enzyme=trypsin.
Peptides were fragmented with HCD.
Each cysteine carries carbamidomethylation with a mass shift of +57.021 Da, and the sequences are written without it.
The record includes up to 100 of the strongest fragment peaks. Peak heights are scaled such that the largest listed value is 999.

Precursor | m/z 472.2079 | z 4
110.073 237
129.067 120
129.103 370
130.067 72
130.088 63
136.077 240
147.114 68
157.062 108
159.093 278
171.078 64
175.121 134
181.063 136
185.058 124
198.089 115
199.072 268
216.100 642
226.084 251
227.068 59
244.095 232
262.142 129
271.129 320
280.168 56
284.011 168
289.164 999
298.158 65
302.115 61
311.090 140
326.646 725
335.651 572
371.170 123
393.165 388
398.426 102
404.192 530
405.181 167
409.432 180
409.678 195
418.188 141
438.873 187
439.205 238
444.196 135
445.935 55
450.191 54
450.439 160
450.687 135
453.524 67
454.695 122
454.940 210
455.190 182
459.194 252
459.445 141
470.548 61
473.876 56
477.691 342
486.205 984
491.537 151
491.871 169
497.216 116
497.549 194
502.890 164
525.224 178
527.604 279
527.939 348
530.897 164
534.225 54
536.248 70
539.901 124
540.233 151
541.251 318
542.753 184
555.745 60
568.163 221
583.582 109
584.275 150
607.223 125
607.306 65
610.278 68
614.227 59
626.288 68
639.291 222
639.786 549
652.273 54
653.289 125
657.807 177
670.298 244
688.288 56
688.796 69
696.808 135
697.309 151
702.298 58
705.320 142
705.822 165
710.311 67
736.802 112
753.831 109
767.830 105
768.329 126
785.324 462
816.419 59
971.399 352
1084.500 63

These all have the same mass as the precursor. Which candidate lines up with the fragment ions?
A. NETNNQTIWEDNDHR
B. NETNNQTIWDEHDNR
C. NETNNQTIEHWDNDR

Option B. The b and y ions that match come to 10 for A, 14 for B and 7 for C.

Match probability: 0.99
Annotation:
  289.164 y(2)
  486.205 y(7)(2+)
  326.646 y(5)-H2O(2+)
  216.100 a(2)
  335.651 y(5)(2+)
  404.192 y(3)
  785.324 y(6)
  393.165 y(6)(2+)
  971.399 y(7)
  477.691 y(7)-NH3(2+)
  271.129 y(4)(2+)
  541.251 y(4)
  159.093 immonium W
  459.194 b(4)
  226.084 b(2)-H2O
  670.298 y(5)
  110.073 immonium H
  244.095 b(2)
  542.753 y(8)(2+)
  705.822 y(11)-H2O(2+) 13C
  584.275 y(9)-H2O(2+)
  705.320 y(11)-H2O(2+)
  175.121 y(1)
  1084.500 y(8)
  302.115 internal WD
  227.068 b(2)-NH3